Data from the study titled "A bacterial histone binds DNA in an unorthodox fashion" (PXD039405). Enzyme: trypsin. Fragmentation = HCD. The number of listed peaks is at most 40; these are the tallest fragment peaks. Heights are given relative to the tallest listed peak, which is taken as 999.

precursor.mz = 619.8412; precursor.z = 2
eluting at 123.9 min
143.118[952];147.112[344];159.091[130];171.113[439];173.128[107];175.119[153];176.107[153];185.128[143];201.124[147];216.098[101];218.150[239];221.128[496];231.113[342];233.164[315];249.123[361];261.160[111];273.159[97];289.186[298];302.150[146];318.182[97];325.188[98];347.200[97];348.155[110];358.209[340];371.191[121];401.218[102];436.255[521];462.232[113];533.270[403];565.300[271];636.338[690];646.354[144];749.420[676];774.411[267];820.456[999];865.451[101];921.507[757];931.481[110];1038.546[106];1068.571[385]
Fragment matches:
147.112: y1
218.150: y2
289.186: y3
436.255: y4
565.300: y5
636.338: y6
749.420: y7
820.456: y8
921.507: y9
1068.571: y10
171.113: b2
318.182: b3
201.124: y2-NH3
401.218: b4-H2O
143.118: a2
185.128: internal AL
221.128: internal FT-CO
231.113: internal FT-H2O
249.123: internal FT
348.155: internal AEF
Possible peptides:
- AVFTALAEFAAK (prob. 99%)
Mods: none; Molecular formula: C59H91N13O16; Theoretical neutral mass: 1237.6707 Da; Share of listed intensity explained: 72%; Bonds covered: 10 of 11; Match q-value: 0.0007; Protein match: Uncharacterized protein (B9G79_14765, A0A1Z3NBB0); Neutral mass: 1237.668 Da; Residues whose order the peaks leave open: A1-V2